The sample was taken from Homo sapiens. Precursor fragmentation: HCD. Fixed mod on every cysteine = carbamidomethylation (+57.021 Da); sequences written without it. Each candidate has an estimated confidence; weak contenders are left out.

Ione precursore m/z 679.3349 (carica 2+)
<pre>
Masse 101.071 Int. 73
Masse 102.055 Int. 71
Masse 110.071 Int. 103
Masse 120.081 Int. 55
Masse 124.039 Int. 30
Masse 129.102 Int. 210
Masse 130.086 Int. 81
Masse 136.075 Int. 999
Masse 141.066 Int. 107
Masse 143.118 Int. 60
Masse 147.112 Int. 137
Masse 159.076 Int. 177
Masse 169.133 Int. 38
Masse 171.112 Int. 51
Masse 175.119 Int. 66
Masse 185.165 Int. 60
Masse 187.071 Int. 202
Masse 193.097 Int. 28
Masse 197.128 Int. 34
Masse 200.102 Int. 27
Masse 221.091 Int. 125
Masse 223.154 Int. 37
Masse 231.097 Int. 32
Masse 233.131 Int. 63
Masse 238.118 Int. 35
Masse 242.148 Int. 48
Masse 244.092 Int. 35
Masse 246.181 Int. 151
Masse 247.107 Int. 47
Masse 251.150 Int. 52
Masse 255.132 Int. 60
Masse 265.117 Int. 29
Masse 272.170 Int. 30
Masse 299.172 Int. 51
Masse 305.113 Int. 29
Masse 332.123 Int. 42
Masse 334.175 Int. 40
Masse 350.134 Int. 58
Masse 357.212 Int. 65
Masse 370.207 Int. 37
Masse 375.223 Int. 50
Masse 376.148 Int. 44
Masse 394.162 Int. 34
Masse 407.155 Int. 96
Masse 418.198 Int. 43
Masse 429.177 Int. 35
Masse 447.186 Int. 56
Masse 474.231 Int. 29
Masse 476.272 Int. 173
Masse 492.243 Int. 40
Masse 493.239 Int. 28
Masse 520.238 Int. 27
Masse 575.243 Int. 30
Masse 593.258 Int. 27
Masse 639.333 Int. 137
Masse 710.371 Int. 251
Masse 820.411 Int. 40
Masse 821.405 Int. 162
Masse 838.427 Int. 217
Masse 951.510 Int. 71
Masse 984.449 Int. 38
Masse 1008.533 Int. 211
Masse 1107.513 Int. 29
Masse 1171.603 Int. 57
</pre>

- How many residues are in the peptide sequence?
  Length: 12 residues.

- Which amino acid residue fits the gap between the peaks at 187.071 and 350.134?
  The match is tyrosine (Y): gap 163.063, residue mass 163.063.

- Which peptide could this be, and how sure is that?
  GEYGLQAYTEVK
Confidence: 99%

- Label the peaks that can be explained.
  136.075,Imm-Y
710.371,y(6)
838.427,y(7)
1008.533,y(9)
129.102,y(1)-H2O
187.071,b(2)
159.076,a(2)
476.272,y(4)
821.405,y(7)-NH3
246.181,y(2)
147.112,y(1)
639.333,y(5)
221.091,int(YG)
407.155,b(4)
130.086,y(1)-NH3
101.071,Imm-Q
102.055,Imm-E
951.510,y(8)
357.212,y(3)-H2O
143.118,int(GL-CO)
350.134,b(3)
1171.603,y(10)
171.112,int(GL)
299.172,int(GLQ)
375.223,y(3)
242.148,int(LQ)
247.107,int(YT-H2O)
376.148,int(YTE-H2O)
332.123,b(3)-H2O
820.411,y(7)-H2O
334.175,int(YGL)
492.243,a(5)
370.207,int(GLQA)
394.162,int(YTE)
231.097,int(TE)
265.117,int(YT)
193.097,int(YG-CO)
520.238,b(5)
200.102,int(QA)

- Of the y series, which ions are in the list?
  y1, y2, y3, y4, y5, y6, y7, y8, y9 and y10.

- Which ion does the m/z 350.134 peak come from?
  The identity of the m/z 350.134 peak is b(3): the first 3 residues (GEY), charge 1+.

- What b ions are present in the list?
  b2, b3, b4 and b5.